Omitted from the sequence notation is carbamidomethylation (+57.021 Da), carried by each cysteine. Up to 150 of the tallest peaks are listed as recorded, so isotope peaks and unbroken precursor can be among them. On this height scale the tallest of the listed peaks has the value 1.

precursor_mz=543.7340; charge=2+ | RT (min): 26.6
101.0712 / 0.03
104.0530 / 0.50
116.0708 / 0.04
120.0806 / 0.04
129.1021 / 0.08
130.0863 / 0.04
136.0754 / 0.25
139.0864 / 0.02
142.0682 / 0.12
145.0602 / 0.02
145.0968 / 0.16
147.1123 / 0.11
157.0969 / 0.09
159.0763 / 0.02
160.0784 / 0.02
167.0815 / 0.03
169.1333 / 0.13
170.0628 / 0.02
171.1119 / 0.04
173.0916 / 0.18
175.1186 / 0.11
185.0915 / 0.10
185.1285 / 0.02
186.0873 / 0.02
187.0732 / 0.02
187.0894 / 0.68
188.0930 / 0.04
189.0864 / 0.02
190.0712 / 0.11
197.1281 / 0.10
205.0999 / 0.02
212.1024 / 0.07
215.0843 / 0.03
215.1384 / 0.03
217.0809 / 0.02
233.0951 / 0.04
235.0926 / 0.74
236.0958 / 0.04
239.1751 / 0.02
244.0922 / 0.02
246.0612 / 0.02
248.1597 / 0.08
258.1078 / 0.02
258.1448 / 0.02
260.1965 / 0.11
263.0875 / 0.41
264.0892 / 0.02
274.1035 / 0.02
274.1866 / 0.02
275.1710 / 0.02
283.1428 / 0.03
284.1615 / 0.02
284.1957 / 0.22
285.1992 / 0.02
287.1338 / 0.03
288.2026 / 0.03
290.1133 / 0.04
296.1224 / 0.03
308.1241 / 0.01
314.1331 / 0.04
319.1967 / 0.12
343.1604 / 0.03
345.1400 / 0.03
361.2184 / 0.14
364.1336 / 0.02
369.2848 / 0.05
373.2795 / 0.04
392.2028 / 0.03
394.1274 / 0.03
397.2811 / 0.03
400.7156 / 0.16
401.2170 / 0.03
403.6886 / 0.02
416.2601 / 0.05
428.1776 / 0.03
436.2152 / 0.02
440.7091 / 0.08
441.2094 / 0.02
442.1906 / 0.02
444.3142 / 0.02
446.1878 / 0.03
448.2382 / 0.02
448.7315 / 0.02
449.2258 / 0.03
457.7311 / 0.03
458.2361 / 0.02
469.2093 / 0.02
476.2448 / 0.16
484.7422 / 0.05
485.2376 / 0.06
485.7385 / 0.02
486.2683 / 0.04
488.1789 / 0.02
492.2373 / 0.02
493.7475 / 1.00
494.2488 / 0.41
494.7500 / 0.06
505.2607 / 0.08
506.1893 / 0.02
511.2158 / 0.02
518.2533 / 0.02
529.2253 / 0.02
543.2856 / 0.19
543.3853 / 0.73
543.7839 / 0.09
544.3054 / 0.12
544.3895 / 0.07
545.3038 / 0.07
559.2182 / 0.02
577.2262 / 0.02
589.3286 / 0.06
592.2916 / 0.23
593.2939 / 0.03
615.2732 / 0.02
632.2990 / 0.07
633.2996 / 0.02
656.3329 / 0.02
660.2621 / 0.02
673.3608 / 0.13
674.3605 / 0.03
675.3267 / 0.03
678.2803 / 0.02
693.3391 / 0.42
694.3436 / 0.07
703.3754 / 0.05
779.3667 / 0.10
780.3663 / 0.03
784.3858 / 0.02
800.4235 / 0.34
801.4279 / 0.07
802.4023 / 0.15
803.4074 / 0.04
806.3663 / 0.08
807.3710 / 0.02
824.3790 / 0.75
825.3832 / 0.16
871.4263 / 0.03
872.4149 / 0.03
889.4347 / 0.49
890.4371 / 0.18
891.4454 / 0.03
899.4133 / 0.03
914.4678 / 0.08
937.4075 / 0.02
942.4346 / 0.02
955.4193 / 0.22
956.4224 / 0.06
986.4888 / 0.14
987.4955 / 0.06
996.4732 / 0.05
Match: MMMTSGEATK
Est. probability: 0.99
Also possible: nothing close
Modified residues: none | Chemical formula: C42H75N11O16S3 | Precursor error: -1.9 ppm | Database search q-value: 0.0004 | Order not shown by the fragments: none
Ions assigned:
- 104.05: imm(M)
- 129.10: y1-H2O
- 130.09: y1-NH3
- 147.11: y1
- 235.09: a2
- 236.10: a2 iso1
- 248.16: y2
- 258.11: internal GEA
- 263.09: b2
- 264.09: b2 iso1
- 274.10: internal SGE
- 319.20: y3
- 345.14: internal SGEA
- 364.13: internal MMT
- 394.13: b3
- 403.69: y8-H2O^2+
- 448.24: y4
- 469.21: y9-H2O^2+
- 505.26: y5
- 592.29: y6
- 593.29: y6 iso1
- 675.33: y7-H2O
- 693.34: y7
- 694.34: y7 iso1
- 806.37: y8-H2O
- 807.37: y8-H2O iso1
- 824.38: y8
- 825.38: y8 iso1
- 937.41: y9-H2O
- 955.42: y9
- 956.42: y9 iso1
Further peaks fit a co-eluting peptide: VPSEQEQLR/2 at m/z 543.28, with y1 175.12, b2 197.13, b3 284.16, y2 288.20, y3 416.26, y4 545.30, y5 673.36, y6 802.40, y7 889.43, y8 986.49

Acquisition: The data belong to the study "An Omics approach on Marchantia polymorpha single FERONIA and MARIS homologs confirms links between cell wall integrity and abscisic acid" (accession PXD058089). The sample was prepared from Marchantia polymorpha. Sample conditions: run type: fraction series; material: thallus with rhizoids; pooled conditions: Tak-1, Tak-2, Mpfer-1, Mpmri-1; extract: strong cation exchange fractionation; fraction: SCX fraction 5. Digest: trypsin. Note that the data were acquired on Q Exactive Plus with HCD fragmentation.